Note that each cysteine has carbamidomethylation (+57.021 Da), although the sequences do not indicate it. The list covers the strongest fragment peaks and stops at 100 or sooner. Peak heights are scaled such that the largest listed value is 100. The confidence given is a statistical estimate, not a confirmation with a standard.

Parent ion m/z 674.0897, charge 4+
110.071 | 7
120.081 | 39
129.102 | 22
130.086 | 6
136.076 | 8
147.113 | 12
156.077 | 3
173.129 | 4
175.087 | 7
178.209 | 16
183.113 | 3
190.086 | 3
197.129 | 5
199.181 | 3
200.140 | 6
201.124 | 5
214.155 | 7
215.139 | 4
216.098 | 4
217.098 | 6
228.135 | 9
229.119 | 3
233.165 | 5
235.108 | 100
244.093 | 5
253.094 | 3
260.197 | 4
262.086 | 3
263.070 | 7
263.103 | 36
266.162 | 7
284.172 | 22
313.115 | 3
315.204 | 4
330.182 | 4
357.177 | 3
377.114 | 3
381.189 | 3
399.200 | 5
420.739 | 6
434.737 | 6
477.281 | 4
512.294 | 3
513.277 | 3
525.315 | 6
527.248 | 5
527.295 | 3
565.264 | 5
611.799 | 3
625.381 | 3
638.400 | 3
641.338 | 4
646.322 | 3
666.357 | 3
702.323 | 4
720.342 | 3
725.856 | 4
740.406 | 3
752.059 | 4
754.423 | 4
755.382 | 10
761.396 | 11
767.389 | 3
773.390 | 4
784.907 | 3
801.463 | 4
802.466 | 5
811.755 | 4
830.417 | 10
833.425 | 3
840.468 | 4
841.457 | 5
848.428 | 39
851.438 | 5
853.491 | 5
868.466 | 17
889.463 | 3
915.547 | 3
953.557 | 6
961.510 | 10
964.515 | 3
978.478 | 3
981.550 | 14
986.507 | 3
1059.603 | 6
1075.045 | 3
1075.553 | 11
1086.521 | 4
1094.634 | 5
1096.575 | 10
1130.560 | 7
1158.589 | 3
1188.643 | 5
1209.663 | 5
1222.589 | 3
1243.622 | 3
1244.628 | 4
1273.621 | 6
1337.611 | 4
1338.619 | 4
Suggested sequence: DFINELRQNLLDM(ox)NLSSFKDHK
Confidence in the match: 99%
Could also be: none
PTMs: oxidation on M13
Error: +0.7 ppm
Bonds covered: 14 of 21
Precursor neutral mass: 2692.330 Da
Order not fixed by the main ion series: D1-F2, N4-N9, S17-F18
Annotation:
147.11,y1 +K
284.17,y2 +H
399.20,y3 +D
527.30,y4 +K
761.40,y6 +SF
848.43,y7 +S
961.51,y8 +L
1075.55,y9 +N
1222.59,y10 +M(ox)
611.80,y10^2
1337.61,y11 +D
725.86,y12^2 +L
773.39,y19^3
263.10,b2 +DF
1130.56,b9
129.10,y1-H2O
130.09,y1-NH3
266.16,y2-H2O
381.19,y3-H2O
830.42,y7-H2O
1158.59,y10-CH4SO
1273.62,y11-CH4SO
235.11,a2
173.13,int. LS-CO
183.11,int. LS-H2O
200.14,int. IN-CO
201.12,int. LS
216.10,int. NE-CO
228.14,int. IN
229.12,int. LD
244.09,int. NE
253.09,int. DH
262.09,int. M(ox)N
263.07,int. DM(ox)
357.18,int. INE
377.11,int. DM(ox)N
512.29,int. LRQN
513.28,int. NELR
110.07,immonium H
120.08,immonium F
1338.62,y11 isotope

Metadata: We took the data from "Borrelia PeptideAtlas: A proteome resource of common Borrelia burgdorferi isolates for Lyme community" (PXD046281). In terms of species, the sample is from Borreliella burgdorferi.